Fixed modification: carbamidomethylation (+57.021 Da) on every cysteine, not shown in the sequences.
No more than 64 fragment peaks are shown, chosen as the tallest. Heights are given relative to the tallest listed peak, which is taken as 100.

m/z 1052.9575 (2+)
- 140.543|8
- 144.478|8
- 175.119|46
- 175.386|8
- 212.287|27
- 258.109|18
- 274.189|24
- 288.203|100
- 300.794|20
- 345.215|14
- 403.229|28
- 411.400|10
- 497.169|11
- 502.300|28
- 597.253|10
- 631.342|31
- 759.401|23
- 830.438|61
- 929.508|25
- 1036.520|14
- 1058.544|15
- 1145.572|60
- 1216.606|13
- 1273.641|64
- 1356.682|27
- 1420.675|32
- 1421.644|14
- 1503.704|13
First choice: TSSMMM[Oxidation]M[Oxidation]GASEVAQEVEVR
Match confidence: 40%
Not ruled out: TSSMM[Oxidation]MM[Oxidation]GASEVAQEVEVR, 35%; TSSM[Oxidation]MMM[Oxidation]GASEVAQEVEVR, 20%
The site of the modification is ambiguous.
Precursor neutral mass: 2103.900 Da
Fragment assignments for the leading candidate: y1 175.119, b3-H2O 258.109, y2 274.189, y3 403.229, y4 502.300, y5 631.342, y6 759.401, y7 830.438, y8 929.508, y9 1058.544, y10 1145.572, y12 1273.641, y13-CH4SO 1356.682, y13 1420.675, y14-CH4SO 1503.704

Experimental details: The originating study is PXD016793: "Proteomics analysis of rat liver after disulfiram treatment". Sample: Rattus norvegicus. The proteins had been digested by trypsin. Fragmentation was carried out by HCD, with Q Exactive as the instrument.